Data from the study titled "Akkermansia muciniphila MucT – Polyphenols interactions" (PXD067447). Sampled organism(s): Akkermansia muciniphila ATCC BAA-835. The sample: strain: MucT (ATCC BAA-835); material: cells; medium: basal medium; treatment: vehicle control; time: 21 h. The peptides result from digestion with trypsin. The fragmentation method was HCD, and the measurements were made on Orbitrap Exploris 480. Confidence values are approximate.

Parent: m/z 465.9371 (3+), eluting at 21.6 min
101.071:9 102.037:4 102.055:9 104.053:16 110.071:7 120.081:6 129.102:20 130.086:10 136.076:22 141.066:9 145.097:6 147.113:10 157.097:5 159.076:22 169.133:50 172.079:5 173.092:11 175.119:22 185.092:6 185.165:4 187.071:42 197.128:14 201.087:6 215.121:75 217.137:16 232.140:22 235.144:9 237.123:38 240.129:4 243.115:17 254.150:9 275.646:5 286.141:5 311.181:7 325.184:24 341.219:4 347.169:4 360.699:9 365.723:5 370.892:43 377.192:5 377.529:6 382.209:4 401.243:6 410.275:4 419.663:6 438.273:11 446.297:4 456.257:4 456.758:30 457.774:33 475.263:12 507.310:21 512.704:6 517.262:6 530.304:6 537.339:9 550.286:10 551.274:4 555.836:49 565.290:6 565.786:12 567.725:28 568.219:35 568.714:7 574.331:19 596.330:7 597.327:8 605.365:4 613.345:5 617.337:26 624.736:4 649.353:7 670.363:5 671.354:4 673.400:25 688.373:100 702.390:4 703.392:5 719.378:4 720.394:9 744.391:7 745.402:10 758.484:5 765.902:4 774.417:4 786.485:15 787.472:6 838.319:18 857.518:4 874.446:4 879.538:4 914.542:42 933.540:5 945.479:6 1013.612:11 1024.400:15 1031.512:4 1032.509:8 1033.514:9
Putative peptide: GEVPVGAIVVKDGR
How sure: 0.99
PTMs: none | Elemental formula: C61H106N18O19 | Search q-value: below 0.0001 | Taxon: Akkermansia muciniphila | Precursor neutral mass: 1394.789 Da
Assignments:
175.119	y1
232.140	y2
347.169	y3
475.263	y4
574.331	y5
673.400	y6
786.485	y7
857.518	y8
914.542	y9
457.774	y9^2+
1013.612	y10
507.310	y10^2+
555.836	y11^2+
370.892	y11^3+
605.365	y12^2+
187.071	b2
286.141	b3
159.076	a2
254.150	internal-PVG
325.184	internal-PVGA
341.219	internal-VGAI
438.273	internal-PVGAI
537.339	internal-PVGAIV
102.055	immonium E